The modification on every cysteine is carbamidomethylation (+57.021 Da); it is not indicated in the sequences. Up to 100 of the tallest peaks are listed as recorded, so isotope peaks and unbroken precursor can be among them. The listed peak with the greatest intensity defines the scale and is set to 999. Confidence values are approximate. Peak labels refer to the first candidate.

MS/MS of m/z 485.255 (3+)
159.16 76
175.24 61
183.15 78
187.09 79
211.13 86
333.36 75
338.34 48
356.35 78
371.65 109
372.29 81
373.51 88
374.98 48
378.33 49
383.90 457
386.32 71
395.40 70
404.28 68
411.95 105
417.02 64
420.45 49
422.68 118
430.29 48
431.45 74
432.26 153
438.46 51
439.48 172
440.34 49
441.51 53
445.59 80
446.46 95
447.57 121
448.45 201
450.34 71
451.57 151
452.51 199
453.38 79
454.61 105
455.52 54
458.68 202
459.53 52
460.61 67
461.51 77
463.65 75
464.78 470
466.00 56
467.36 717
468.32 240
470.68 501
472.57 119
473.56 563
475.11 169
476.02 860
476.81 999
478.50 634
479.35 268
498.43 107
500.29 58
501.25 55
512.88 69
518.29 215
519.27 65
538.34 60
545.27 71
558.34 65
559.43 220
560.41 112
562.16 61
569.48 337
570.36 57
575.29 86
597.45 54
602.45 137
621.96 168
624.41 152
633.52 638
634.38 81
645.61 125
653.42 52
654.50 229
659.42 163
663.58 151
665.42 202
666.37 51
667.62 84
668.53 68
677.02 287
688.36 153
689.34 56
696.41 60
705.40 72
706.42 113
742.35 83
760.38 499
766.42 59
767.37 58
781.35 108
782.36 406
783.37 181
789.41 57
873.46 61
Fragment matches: [(404.28, "y3"), (518.29, "y4"), (665.42, "y5"), (766.42, "y6"), (383.90, "y6++"), (448.45, "y7++"), (512.88, "y8++"), (569.48, "y9++"), (633.52, "y10++"), (677.02, "y11++"), (430.29, "b4"), (559.43, "b5"), (688.36, "b6"), (789.41, "b7"), (654.50, "b11++"), (500.29, "y4-H2O"), (519.27, "y4 isotope"), (666.37, "y5 isotope"), (689.34, "b6 isotope")]
Candidate: TSKLEETFNKEK (prob. 0.99)
Modifications: none
Theoretical neutral mass: 1452.7460 Da
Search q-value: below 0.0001
Neutral mass: 1452.743 Da
Residues the ladder does not order: K10-E11

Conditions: The sample was taken from Magallana gigas. The sample: material: gill mitochondria; extract: phosphoprotein-enriched mitochondrial proteins. The digest was prepared with trypsin. Fragment m/z values are accurate only to about 0.5.